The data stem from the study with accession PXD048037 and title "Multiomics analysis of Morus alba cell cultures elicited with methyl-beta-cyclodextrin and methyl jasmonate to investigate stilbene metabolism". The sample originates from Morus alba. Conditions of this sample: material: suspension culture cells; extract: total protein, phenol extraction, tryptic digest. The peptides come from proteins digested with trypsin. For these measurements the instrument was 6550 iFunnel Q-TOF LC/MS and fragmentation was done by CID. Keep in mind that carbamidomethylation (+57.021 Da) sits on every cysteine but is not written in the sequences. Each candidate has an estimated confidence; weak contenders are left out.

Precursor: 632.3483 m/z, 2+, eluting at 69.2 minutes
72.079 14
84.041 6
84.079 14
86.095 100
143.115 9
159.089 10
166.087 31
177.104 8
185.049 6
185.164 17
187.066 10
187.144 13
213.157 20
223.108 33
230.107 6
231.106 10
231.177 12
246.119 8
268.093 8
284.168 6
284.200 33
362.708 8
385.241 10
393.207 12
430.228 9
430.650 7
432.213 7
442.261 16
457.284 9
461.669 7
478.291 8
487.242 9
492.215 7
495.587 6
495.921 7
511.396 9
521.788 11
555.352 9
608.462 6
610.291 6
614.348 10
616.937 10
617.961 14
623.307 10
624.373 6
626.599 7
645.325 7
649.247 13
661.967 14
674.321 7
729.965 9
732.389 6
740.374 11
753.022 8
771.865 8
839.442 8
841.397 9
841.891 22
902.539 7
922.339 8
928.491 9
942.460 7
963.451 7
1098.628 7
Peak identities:
- V immonium, 72.079
- L/I immonium, 86.095
- y1, 166.087
- y2, 223.108
- b3, 284.200
- y4, 393.207
- b6, 555.352
- b7-H2O, 624.373
- b10, 928.491
- b12, 1098.628
Proposed peptide: VAIVTASTQGIGF [almost certain]
PTMs: none
Chemical formula: C57H94N14O18
Monoisotopic mass: 1262.6871 Da
Share of listed intensity explained: 33%
Backbone bonds with an ion: 6 of 12
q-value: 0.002
From protein: Dehydrogenase/reductase SDR family member 4 (L484_013612, W9QX41)
Observed mass: 1262.682 Da
Residues the ladder does not order: V1-I3, V4-A6, S7-Q9